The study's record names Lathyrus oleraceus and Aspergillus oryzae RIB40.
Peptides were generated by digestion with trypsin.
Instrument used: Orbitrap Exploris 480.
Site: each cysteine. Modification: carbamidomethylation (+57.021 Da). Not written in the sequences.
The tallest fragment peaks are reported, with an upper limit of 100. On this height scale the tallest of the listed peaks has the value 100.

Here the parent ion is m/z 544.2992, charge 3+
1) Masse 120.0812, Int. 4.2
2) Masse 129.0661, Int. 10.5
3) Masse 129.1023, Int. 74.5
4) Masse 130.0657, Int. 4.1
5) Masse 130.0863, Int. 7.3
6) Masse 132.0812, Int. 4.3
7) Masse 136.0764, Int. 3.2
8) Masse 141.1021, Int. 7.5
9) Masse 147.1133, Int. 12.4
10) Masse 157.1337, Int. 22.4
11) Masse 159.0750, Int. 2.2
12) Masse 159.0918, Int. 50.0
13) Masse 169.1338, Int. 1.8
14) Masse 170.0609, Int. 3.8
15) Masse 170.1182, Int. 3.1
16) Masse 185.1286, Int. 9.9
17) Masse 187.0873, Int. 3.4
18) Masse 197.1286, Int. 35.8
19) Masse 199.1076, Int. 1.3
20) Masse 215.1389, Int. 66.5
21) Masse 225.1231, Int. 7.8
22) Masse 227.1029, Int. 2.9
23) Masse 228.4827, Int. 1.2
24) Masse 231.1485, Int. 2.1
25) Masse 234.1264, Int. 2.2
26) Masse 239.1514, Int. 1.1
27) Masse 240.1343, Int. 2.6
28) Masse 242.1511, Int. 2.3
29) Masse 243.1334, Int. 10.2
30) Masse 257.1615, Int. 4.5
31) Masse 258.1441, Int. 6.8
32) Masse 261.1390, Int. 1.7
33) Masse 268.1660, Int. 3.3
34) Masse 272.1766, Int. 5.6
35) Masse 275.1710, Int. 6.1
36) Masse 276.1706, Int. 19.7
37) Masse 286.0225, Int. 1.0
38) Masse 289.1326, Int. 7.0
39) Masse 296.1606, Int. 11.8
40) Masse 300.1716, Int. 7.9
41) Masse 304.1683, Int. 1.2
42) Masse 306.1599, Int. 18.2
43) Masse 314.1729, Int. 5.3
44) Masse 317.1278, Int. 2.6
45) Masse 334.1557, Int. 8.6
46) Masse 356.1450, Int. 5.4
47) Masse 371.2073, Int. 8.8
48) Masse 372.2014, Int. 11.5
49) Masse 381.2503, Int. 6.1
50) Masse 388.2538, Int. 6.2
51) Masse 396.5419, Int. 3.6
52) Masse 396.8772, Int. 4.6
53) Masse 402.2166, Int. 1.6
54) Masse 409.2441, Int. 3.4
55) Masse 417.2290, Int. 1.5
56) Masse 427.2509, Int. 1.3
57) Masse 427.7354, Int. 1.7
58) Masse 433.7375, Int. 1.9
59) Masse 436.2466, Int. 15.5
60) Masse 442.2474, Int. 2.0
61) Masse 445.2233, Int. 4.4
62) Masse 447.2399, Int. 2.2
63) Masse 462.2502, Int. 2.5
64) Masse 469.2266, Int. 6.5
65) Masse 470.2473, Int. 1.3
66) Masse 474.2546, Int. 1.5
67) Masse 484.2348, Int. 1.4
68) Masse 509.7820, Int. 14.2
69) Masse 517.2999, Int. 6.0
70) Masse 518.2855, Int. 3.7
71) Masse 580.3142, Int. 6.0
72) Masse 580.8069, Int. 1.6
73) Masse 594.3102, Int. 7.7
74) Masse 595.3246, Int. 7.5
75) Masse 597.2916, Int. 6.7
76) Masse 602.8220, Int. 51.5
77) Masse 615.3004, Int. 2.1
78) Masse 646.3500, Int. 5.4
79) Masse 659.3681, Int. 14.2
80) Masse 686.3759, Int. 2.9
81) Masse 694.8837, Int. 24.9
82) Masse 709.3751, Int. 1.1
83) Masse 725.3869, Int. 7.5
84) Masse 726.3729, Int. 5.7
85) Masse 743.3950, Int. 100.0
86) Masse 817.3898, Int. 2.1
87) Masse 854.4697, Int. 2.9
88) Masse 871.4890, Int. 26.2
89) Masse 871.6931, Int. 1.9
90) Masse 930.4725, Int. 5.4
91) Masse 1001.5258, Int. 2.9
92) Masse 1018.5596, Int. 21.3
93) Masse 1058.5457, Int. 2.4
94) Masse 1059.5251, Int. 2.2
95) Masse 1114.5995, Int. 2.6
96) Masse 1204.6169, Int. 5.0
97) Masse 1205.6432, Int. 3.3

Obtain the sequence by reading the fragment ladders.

Neutral precursor mass: 1629.876 Da, from m/z 544.2992 at charge 3+.

From a start of water plus a proton (19.018), the y ions read from the C-terminal end:
y1 147.1133: +128.0955 = K
y2 275.1710: +128.0577 = Q
y3 388.2538: +113.0828 = L/I
y4 517.2999: +129.0461 = E
y5 646.3500: +129.0501 = E
y6 743.3950: +97.0450 = P
y7 871.4890: +128.0940 = K
y8 1018.5596: +147.0706 = F
MH+ - last y ion: 612.32 = an unresolved gap

Starting from a proton (1.007), the b series reads from the N-terminus:
b2 243.1334: +242.1261 = maybe E + L/I, or K + N; order not shown
b3 314.1729: +71.0395 = A
b4 427.2509: +113.0780 = L/I
b ion 1114.5995: +687.3486 = an unresolved gap

From b 427.2509, y 1018.5596 and the neutral mass: 186.08 = W

Partial sequence: [242.1261]ALWFKPEELQK. Read L as L or I.

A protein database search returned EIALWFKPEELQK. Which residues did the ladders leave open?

EI accounts for the 242.1261 gap (calc. 242.127).
Peptide mass: 1629.877 Da (calculated).

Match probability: 99%
Peak annotations: {"imm F": 120.0812, "y1-H2O": 129.1023, "y1-NH3": 130.0863, "y1": 147.1133, "int(IA-CO)": 157.1337, "imm W": 159.0918, "int(IA)": 185.1286, "int(PE-CO)": 199.1076, "a2": 215.1389, "b2-H2O": 225.1231, "int(PE)": 227.1029, "int(LQ)": 242.1511, "b2": 243.1334, "y2-H2O": 257.1615, "y2-NH3": 258.1441, "int(LW-CO)": 272.1766, "y2": 275.1710, "int(FK)": 276.1706, "b3-H2O": 296.1606, "int(LW)": 300.1716, "int(WF-CO)": 306.1599, "b3": 314.1729, "int(WF)": 334.1557, "int(PEE)": 356.1450, "int(ALW)": 371.2073, "y6^2": 372.2014, "y3": 388.2538, "b4-H2O": 409.2441, "b4": 427.2509, "y7-NH3^2": 427.7354, "y7^2": 436.2466, "int(LWF)": 447.2399, "int(WFK)": 462.2502, "int(PEEL)": 469.2266, "y8^2": 509.7820, "y4": 517.2999, "y9-NH3^2": 594.3102, "b5-H2O": 595.3246, "int(PEELQ)": 597.2916, "y9^2": 602.8220, "y5": 646.3500, "y10^2": 659.3681, "y11-NH3^2": 686.3759, "y11^2": 694.8837, "y6-H2O": 725.3869, "y6-NH3": 726.3729, "y6": 743.3950, "y7-NH3": 854.4697, "y7": 871.4890, "y8-NH3": 1001.5258, "y8": 1018.5596, "b9": 1114.5995, "y9": 1204.6169}